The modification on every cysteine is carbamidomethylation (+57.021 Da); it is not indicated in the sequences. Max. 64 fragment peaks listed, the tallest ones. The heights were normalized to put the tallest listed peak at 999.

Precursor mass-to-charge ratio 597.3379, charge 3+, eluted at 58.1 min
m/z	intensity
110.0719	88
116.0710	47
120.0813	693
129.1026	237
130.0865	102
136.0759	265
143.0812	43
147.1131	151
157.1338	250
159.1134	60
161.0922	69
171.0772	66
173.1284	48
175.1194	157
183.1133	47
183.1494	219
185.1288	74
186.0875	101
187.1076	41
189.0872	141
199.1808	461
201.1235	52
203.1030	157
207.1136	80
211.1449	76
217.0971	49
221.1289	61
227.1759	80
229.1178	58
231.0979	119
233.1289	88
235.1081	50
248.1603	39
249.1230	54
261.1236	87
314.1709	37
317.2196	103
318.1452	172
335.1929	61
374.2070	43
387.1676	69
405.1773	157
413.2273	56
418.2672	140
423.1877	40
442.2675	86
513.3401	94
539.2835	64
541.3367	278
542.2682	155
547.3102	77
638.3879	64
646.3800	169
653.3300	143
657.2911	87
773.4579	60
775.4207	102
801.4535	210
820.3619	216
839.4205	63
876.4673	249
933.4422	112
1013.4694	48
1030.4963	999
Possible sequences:
  KVDVVPYITEVETGIK (prob. 0.99)
Modifications: none
Monoisotopic mass: 1788.9873 Da
Mass error: +2.5 ppm
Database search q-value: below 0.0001
Protein: Ig-like domain-containing protein (HMPREF9195_01375, A0AA87TGB8)
Stretches of unproven order: K1-V4, G14-I15
Annotation: b5 = 541.3367, imm(Y) = 136.0759, y8 = 876.4673, y1-18 = 129.1026, b7 = 801.4535, y6 = 646.3800, y1 = 147.1131, y4 = 418.2672, y3 = 317.2196, y7 = 775.4207, y1-17 = 130.0865, a5 = 513.3401, b4 = 442.2675, y5 = 547.3102, b2-17 = 211.1449, b6 = 638.3879, y3^2 = 159.1134, a7 = 773.4579, y4-17^2 = 201.1235, PYI internal = 374.2070, VDV internal = 314.1709
Probably mixed in: LISTFSIPLYDETHR/3 at m/z 597.98, with y1 = 175.1194, b2 = 227.1759, y3 = 413.2273, y4 = 542.2682, y6 = 820.3619, y7 = 933.4422, y8 = 1030.4963

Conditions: Sample details: material: cell pellet. The protease used was trypsin. These spectra were measured on Q Exactive.